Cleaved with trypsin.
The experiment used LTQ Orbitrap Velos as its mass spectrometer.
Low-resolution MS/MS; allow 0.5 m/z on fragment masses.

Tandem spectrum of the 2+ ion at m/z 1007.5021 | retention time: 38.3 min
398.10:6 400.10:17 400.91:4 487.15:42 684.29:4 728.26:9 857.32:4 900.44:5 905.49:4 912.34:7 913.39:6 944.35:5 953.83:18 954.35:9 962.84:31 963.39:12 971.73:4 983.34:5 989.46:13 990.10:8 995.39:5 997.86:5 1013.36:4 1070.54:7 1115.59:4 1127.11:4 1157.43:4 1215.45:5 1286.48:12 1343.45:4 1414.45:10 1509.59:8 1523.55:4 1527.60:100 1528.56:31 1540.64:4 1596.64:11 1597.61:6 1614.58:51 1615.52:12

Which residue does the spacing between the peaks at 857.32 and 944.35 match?
For a gap of 87.03, the match is serine (S), with residue mass 87.03.

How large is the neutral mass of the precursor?
2012.990 Da. Working: subtract the proton mass 1.00728 from the m/z, then multiply by 2.

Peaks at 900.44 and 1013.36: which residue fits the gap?
The step is 112.92; leucine or isoleucine (L/I) has residue mass 113.08 and matches it.

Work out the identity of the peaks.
[(400.10, "y5"), (400.91, "y5+i"), (487.15, "y6"), (684.29, "b7"), (728.26, "y9"), (857.32, "y10"), (900.44, "b9"), (944.35, "y11"), (983.34, "y12-18"), (995.39, "b10-18"), (1013.36, "b10"), (1070.54, "b11"), (1157.43, "b12"), (1215.45, "y14"), (1286.48, "b13"), (1343.45, "b14"), (1414.45, "b15"), (1509.59, "b16-18"), (1527.60, "b16"), (1528.56, "b16+i"), (1540.64, "y17"), (1596.64, "b17-18"), (1597.61, "b17-18+i"), (1614.58, "b17"), (1615.52, "b17+i")]

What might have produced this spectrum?
  VTASDPLDTLGSEGALSPGGVA (99%)

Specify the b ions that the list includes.
b7, b9, b10, b11, b12, b13, b14, b15, b16 and b17.

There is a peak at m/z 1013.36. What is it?
Ion b10 is the peak at m/z 1013.36: the first 10 residues (VTASDPLDTL), charge 1+.

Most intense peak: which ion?
The ion at m/z 1527.60 is b16, corresponding to the first 16 residues (VTASDPLDTLGSEGAL), charge 1+.